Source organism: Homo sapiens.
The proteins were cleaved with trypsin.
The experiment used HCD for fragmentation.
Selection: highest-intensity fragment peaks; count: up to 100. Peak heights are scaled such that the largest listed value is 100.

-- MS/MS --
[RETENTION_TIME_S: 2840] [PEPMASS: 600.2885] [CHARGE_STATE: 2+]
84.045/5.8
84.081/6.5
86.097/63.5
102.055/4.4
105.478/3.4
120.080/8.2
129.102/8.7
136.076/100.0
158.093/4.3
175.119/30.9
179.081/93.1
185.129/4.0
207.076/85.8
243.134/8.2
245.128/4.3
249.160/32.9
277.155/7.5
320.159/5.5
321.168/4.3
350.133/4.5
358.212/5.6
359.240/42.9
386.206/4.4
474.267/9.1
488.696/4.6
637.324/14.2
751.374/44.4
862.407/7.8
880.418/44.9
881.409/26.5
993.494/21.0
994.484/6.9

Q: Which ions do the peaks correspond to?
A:
84.045: imm(E-H2O)
86.097: imm(L/I)
102.055: imm(E)
136.076: imm(Y)
158.093: y1-NH3+
175.119: y1+
179.081: a1+
185.129: internal AI
207.076: b1+
243.134: internal LE
320.159: b2+
350.133: internal YDA
359.240: y3+
474.267: y4+
637.324: y5+
751.374: y6+
862.407: y7-H2O+
880.418: y7+
993.494: y8+

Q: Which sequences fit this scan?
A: (+43.01)-YLENYDAIR, 99%

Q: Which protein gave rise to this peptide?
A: Ubiquitin carboxyl-terminal hydrolase isozyme L3 (UCHL3, P15374), residues 137 to 145.

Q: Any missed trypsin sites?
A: No.